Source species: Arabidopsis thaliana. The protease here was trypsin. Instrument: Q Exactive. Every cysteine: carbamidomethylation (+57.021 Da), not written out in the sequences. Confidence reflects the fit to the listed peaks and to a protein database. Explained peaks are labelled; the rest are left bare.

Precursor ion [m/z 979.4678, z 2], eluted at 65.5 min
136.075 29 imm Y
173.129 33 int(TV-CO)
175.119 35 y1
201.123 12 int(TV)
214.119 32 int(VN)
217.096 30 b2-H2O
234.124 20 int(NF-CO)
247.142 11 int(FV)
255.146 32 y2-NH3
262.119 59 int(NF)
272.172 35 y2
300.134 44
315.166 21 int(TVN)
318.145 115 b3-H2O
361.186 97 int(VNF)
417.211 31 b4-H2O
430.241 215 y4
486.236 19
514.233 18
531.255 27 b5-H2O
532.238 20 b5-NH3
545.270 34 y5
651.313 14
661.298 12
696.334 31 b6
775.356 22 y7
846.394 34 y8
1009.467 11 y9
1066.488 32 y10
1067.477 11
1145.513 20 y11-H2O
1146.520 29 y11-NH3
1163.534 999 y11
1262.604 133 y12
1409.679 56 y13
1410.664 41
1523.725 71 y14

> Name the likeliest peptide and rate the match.
FSTVNFVPGYATEDSAPR
ID confidence: 0.99

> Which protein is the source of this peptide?
Receptor-like protein kinase HERK 1 (HERK1, Q9LX66), residues 243 to 260 (other genes whose proteins hold it: 3).